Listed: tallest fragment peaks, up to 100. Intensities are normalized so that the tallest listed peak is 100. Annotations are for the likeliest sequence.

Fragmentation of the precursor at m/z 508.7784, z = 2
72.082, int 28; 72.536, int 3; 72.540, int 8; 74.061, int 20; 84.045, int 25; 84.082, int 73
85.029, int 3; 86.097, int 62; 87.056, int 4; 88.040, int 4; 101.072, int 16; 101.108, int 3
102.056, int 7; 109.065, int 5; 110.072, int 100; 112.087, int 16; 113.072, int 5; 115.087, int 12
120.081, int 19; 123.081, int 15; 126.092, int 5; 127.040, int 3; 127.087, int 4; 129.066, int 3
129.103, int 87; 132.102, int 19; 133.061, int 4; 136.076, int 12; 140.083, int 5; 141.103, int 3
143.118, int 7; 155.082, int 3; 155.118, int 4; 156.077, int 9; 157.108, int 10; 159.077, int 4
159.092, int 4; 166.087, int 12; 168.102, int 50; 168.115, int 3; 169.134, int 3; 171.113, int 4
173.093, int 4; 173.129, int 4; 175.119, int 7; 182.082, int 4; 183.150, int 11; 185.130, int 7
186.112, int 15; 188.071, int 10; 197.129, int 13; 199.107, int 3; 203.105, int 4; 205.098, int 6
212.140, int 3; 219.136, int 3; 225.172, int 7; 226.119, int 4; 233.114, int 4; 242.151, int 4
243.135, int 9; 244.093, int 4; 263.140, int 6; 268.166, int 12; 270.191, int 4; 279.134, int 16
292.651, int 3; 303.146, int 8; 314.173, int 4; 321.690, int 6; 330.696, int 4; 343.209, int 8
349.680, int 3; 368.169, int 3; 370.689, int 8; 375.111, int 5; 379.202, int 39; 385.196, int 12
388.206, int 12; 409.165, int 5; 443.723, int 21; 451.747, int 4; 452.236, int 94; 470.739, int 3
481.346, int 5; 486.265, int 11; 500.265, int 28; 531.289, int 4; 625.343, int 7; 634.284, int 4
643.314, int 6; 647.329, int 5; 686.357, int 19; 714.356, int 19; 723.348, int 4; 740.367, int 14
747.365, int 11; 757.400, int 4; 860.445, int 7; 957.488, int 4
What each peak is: 84.05 (imm(E-H2O)) | 86.10 (imm(L/I)) | 88.04 (imm(D)) | 101.07 (imm(Q)) | 102.06 (imm(E)) | 112.09 (imm(R-NH3)) | 132.10 (y1) | 242.15 (y2-H2O) | 243.14 (y2-NH3) | 270.19 (b2) | 321.69 (b5++) | 370.69 (b6-NH3++) | 379.20 (b6++) | 486.27 (b4) | 500.27 (precursor-NH3++) | 531.29 (y4) | 625.34 (b5-NH3) | 643.31 (y5-NH3) | 740.37 (b6-NH3) | 747.37 (y6) | 757.40 (b6) | 860.45 (y7)
Proposed sequence: RLSERDQL
Confidence: 95%
Formula: C41H73N15O15
Calculated mass: 1015.5411 Da
Precursor error: +1.2 ppm
Cleavages seen: 6 of 7
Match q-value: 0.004
Protein's organism: Nitrospira moscoviensis
Peptide ends: one end was not made by the enzyme

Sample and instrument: This sample is of Nitrospira moscoviensis origin. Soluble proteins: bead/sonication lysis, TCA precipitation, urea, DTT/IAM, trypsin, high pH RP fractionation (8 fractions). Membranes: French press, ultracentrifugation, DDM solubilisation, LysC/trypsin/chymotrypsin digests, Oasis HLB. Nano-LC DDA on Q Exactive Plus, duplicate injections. Sample conditions: strain: M-1; genome: NZ_CP011801.1; material: cells; medium: NOB mineral salts medium with nitrite; setting: membrane bioreactor, steady state; extract: membrane protein fraction (DDM solubilised). The enzyme used for digestion was chymotrypsin.